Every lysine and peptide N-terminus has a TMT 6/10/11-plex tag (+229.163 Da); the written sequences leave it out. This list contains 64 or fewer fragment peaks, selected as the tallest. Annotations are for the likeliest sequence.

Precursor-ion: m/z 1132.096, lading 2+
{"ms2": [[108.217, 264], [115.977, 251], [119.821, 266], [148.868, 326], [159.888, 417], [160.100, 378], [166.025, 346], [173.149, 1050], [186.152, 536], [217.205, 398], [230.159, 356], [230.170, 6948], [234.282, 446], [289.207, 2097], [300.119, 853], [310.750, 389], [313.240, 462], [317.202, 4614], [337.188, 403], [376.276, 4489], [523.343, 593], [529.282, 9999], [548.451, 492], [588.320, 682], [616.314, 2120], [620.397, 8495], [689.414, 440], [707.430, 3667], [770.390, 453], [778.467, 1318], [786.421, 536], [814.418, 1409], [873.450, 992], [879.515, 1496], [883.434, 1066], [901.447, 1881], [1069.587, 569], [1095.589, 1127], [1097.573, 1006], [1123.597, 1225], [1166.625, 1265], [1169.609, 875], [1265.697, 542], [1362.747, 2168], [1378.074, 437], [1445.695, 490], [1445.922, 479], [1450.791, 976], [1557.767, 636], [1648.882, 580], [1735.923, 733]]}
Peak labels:
ion	m/z
intact tag	230.170
a1	289.207
int PDS	300.119
b1	317.202
y1	376.276
y2	523.343
b3	529.282
a4	588.320
b4	616.314
y3	620.397
y4-H2O	689.414
y4	707.430
y5	778.467
a6	786.421
b6	814.418
a7	873.450
y6	879.515
b7-H2O	883.434
b7	901.447
y8	1095.589
b9	1097.573
y9	1166.625
y10	1265.697
y11	1362.747
Plausible peptides:
#1 SPDSPTSPVASETASPFK | 0.99
Modified residues: only the fixed ones
Formula: C94[13C]8H161N21[15N]2O34
Cleavages seen: 14 of 17
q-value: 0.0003

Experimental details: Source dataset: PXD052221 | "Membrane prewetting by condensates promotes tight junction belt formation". Source species: Canis lupus familiaris. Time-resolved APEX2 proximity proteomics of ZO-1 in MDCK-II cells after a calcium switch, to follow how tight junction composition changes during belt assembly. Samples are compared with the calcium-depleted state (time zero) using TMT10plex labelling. Sample conditions: strain: MDCK-II. The digestion used trypsin. The data come from Orbitrap Fusion Lumos.